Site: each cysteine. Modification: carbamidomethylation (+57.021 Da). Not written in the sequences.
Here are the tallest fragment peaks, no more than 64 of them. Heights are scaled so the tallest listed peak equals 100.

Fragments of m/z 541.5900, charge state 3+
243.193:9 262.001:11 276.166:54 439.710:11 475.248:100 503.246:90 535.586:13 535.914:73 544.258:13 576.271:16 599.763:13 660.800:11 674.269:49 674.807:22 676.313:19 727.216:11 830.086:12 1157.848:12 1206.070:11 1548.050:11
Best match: DRAESDKERMETR
Match probability: 90%
Molecular formula: C62H107N23O26S | Precursor mass error: +0.2 ppm | Explained intensity: 76% | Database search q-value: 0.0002 | Protein match: Protein PRRC2C-like (LOC113493000, A0A7E5VE28) | Position in protein: 499-511 | Organism: Trichoplusia ni | Precursor neutral mass: 1621.748 Da
Marked peaks: [(276.17, "y2"), (475.25, "y7++"), (576.27, "y9++"), (676.31, "y11++"), (503.25, "y12+++"), (674.27, "b6"), (544.26, "b9++"), (535.59, "p-H2O+++"), (535.91, "p-NH3+++")]

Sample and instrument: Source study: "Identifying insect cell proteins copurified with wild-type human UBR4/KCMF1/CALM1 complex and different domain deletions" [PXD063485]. Sample source (organism): Trichoplusia ni. Recorded for this sample: strain: High Five cells; material: purified recombinant human UBR4/KCMF1/CALM1 complex with copurified insect proteins; extract: HisTrap affinity and size-exclusion purification. Digestion was done with Asp-N. Acquisition details: instrument Orbitrap Exploris 480, fragmentation HCD.